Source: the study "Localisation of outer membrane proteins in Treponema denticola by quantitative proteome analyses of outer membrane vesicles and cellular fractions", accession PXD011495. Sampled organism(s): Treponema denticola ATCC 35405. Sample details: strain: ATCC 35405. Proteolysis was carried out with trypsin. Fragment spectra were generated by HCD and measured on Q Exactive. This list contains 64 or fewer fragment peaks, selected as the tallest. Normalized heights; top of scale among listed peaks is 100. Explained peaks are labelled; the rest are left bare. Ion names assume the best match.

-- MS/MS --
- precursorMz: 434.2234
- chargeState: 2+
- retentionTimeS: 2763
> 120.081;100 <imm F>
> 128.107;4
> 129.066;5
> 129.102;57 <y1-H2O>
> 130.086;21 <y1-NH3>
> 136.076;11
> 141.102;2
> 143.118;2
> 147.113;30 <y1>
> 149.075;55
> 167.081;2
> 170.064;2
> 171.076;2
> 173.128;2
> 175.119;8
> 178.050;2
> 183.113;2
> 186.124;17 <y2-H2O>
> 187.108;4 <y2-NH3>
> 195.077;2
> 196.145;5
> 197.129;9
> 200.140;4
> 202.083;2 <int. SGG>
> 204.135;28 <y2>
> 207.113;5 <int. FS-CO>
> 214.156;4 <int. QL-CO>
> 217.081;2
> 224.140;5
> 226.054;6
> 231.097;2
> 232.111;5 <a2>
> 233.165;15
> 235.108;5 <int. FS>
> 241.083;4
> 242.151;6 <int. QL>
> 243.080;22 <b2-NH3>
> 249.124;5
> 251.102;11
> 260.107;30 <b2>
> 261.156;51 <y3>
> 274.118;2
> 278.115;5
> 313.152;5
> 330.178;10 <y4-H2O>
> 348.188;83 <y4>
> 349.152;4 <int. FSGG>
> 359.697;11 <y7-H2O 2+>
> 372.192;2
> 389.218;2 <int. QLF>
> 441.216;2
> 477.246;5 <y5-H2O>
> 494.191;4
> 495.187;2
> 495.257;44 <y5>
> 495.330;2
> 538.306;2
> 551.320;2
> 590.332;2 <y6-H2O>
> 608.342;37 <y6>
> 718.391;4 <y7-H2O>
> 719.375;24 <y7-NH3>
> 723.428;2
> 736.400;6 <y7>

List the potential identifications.
MQLFSGGK [99%]

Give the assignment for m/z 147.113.
mz=147.113; ion=y1; description=the last residue (K), charge 1+

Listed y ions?
y1, y2, y3, y4, y5, y6 and y7.